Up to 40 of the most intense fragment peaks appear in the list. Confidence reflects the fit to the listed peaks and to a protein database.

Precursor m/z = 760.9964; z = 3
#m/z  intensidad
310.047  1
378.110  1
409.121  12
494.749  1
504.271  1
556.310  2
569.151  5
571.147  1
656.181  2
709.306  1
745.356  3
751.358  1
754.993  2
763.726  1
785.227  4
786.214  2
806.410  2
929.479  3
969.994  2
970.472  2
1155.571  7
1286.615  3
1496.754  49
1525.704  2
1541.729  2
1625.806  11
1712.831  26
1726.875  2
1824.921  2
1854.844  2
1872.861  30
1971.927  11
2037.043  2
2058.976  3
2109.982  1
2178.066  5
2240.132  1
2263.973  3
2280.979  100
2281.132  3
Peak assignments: 504.27 -> y4, 929.48 -> y8, 1155.57 -> y10, 1286.62 -> y11, 1496.75 -> y13, 1625.81 -> y14, 1712.83 -> y15, 1872.86 -> y16, 1971.93 -> y17, 2058.98 -> y18, 310.05 -> b2, 409.12 -> b3, 569.15 -> b4, 656.18 -> b5, 785.23 -> b6, 1854.84 -> y16-H2O, 754.99 -> precursor-H2O+++, 2280.98 -> precursor
Possible peptides:
1. C(cys)SVC(cam)SEPIMPEPGRDETVR [0.85]
Formula: C90H149N27O34S4
Calculated monoisotopic mass: 2279.9643 Da
Precursor mass error: +1.3 ppm
Bonds covered: 10 of 18
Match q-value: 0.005
Taxon: Homo sapiens
Residues the ladder does not order: P7-I8, P10-E11, P12-D15, E16-R19

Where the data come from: Derived from Homo sapiens. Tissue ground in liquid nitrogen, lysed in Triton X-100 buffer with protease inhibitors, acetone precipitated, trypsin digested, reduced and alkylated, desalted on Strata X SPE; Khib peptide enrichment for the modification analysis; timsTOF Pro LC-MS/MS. The proteins underwent trypsin digestion. Acquisition instrument: timsTOF Pro. Peaks come from MaxQuant's processed lists, in which most multiply charged fragments are given as 1+.